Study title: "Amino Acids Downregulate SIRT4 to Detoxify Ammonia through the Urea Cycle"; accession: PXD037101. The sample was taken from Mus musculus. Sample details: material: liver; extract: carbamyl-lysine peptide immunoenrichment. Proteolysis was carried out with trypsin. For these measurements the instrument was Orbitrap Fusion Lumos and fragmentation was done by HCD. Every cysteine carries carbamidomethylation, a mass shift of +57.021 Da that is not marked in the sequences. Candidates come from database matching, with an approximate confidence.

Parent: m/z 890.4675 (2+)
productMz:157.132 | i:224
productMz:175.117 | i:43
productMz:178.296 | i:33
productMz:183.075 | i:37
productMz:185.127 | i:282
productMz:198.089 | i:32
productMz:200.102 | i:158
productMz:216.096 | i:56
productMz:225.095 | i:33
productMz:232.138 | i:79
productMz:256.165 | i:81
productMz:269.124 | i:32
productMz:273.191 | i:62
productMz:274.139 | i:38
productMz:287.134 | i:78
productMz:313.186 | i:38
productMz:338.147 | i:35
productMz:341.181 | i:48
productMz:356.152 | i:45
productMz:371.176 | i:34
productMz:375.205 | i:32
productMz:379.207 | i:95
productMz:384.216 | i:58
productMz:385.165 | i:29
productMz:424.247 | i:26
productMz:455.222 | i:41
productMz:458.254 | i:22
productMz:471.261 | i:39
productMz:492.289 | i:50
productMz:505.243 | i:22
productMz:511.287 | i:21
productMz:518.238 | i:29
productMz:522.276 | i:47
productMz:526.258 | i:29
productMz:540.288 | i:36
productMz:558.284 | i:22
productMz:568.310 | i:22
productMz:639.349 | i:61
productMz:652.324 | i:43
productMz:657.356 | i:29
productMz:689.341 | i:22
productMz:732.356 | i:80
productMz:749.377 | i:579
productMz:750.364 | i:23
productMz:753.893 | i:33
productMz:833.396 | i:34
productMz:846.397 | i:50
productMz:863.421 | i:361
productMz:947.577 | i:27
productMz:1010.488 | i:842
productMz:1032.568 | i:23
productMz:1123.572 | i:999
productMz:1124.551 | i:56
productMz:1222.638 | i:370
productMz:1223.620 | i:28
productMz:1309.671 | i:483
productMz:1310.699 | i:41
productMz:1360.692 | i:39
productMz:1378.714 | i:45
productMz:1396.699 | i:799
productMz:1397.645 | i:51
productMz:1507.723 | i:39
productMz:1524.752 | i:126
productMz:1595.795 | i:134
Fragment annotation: 157.132: a2 | 175.117: y1 | 185.127: b2 | 198.089: internal QS-H2O | 200.102: internal AQ | 216.096: internal QS | 232.138: y2 | 256.165: b3 | 269.124: internal AQS-H2O | 274.139: internal SSV | 287.134: internal AQS | 313.186: internal IAQ | 371.176: internal PCL | 379.207: y3 | 471.261: b5 | 492.289: y4 | 518.238: internal PCLF | 540.288: b6-H2O | 558.284: b6 | 639.349: b7-H2O | 652.324: y5 | 657.356: b7 | 732.356: y6-NH3 | 749.377: y6 | 753.893: y13-H2O++ | 846.397: y7-NH3 | 863.421: y7 | 1010.488: y8 | 1123.572: y9 | 1222.638: y10 | 1309.671: y11 | 1378.714: y12-H2O | 1396.699: y12 | 1507.723: y13-NH3 | 1524.752: y13 | 1595.795: y14
Assignment: AIAQSSVIFNPCLFGR
Probability correct: 99%
Other possibilities: n/a
Modified residues: only the fixed ones | Precursor mass error: +3.7 ppm | Backbone bonds with an ion: 14 of 15 | Taxon: Mus musculus | Stretches of unproven order: A1-I2